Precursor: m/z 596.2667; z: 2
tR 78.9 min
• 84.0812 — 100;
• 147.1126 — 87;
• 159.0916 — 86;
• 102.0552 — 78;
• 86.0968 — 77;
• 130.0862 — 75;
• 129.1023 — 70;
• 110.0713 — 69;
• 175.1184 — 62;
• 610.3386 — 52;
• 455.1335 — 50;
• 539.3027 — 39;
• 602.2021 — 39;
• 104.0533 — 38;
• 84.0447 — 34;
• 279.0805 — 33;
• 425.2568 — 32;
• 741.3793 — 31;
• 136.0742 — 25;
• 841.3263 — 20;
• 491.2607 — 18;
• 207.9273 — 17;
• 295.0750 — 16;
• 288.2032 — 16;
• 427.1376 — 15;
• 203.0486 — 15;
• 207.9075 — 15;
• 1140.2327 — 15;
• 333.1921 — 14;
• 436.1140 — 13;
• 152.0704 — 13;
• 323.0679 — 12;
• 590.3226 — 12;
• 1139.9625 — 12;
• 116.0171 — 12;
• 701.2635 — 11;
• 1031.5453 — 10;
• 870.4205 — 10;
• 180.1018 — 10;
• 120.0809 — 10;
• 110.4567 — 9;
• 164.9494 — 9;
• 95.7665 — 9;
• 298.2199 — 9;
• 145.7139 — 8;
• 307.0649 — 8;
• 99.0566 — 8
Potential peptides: {"[Acetyl]-C[Carbamidomethyl]DHFVGTWK": "very strong"}
Formula: C54H74N14O15S; Theoretical neutral mass: 1190.5179 Da; Error: +0.8 ppm; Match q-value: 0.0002; From protein: Fatty acid binding protein 4 (LOC100223994, H0ZN48); Neutral mass: 1190.519 Da
Marked peaks: 147.1126 y1; 333.1921 y2; 491.2607 y4; 203.0486 b1; 455.1335 b3; 602.2021 b4; 701.2635 b5; 129.1023 y1-H2O; 130.0862 y1-NH3; 841.3263 b7-H2O; 427.1376 a3; 84.0812 imm(K-NH3); 110.0713 imm(H); 120.0809 imm(F); 159.0916 imm(W)

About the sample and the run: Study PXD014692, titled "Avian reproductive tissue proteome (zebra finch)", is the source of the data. Taxon: Taeniopygia guttata. The sample: run type: fraction series; extract: RIPA buffer protein extract, SDS-PAGE in-gel tryptic digest. The proteins underwent trypsin digestion. Fragmentation by HCD; spectra measured on Q Exactive.